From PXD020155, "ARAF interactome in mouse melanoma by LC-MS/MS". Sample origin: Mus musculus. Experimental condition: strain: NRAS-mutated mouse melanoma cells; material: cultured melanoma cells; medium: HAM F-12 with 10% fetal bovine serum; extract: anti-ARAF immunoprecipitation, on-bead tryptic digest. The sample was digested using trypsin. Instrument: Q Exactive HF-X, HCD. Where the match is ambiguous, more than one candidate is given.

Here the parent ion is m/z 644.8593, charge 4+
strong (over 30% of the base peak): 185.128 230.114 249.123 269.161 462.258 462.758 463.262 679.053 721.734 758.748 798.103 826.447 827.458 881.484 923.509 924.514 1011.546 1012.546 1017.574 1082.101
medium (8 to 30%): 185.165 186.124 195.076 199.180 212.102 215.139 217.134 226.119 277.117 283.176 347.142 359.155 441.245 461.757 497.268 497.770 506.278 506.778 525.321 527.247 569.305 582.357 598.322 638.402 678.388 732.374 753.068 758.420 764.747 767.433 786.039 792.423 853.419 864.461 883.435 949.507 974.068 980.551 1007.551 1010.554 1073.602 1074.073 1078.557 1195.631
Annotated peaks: 269.161 is y2 +HI | 525.321 is y4 +QK | 638.402 is y5 +I | 767.433 is y6 +E | 881.484 is y7 +N | 441.245 is y7^2+ | 980.551 is y8 +V | 1195.631 is y10 +SQ | 598.322 is y10^2+ | 924.514 is y16^2+ | 974.068 is y17^2+ +V | 1017.574 is y18^2+ +S | 1082.101 is y19^2+ +E | 721.734 is y19^3+ | 798.103 is y21^3+ +TQ | 185.128 is b2 +AI | 864.461 is y7-NH3 | 1073.602 is y19-NH3^2+ | 359.155 is internal TQE
Matches: {"AITQESVNGRIVLSQVNEIQKHI": "almost certain, 99%"}
Modifications: none
Calculated mass: 2575.4082 Da
Precursor mass error: -0.0 ppm
Share of listed intensity explained: 36%
Species: Mus musculus
Measured neutral mass: 2575.408 Da
Order not shown by the fragments: A1-I2, T3-Q4, N8-L13, S14-Q15, Q20-K21, H22-I23